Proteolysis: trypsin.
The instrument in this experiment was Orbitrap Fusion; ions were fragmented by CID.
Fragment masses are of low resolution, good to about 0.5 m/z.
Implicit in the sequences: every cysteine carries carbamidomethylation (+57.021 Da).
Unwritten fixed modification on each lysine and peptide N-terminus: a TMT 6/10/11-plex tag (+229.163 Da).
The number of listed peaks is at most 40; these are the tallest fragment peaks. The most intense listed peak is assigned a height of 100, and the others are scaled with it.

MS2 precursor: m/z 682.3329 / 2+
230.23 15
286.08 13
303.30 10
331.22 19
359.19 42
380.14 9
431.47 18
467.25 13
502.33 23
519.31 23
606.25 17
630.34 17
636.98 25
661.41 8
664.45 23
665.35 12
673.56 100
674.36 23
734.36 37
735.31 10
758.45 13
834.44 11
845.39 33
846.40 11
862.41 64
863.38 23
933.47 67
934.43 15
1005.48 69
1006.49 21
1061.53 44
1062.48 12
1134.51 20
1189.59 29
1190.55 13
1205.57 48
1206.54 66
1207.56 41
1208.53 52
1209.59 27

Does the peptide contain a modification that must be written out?
The answer is no.

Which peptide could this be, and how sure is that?
1) ECSQQAQQR 0.99

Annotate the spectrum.
y2 (303.30); a1 (331.22); b1 (359.19); y3 (431.47); y4 (502.33); b2 (519.31); b3 (606.25); y5 (630.34); precursor-H2O++ (673.56); b4 (734.36); b4 isotope (735.31); y6 (758.45); a5 (834.44); y7 (845.39); y7 isotope (846.40); b5 (862.41); b5 isotope (863.38); b6 (933.47); b6 isotope (934.43); y8 (1005.48); y8 isotope (1006.49); b7 (1061.53); b7 isotope (1062.48); b8 (1189.59); b8 isotope (1190.55)

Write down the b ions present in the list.
b1, b2, b3, b4, b5, b6, b7 and b8.

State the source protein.
Protein mono-ADP-ribosyltransferase PARP14 (PARP14, Q460N5), residues 1273 to 1281.

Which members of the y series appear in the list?
y2, y3, y4, y5, y6, y7 and y8.